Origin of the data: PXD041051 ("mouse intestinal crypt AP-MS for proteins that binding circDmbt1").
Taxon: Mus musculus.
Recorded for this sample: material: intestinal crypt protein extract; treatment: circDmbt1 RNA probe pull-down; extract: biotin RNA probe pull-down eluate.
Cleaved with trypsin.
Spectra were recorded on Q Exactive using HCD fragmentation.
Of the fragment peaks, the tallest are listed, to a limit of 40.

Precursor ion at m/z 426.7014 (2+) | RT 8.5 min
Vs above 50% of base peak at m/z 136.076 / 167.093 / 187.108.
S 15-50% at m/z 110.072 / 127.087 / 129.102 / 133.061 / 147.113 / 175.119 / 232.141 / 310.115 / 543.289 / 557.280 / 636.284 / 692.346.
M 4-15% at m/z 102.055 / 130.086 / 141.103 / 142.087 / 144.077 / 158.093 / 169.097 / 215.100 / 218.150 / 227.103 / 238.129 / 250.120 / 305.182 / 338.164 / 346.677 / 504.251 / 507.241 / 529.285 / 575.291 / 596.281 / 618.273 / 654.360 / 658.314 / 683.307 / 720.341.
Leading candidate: H[+57.0215]DPVDGR
Reliability: possible, 50%
Alternative assignments: [+57.0215]-HDPVDGR (possible, 40%)
Source protein: Calcium uptake protein 1, mitochondrial (Micu1, Q8VCX5)
Fragment annotation, assuming the first: 110.072: imm. H, 158.093: y1-NH3, 167.093: a1, 175.119: y1, 232.141: y2, 310.115: b2, 543.289: y5, 658.314: y6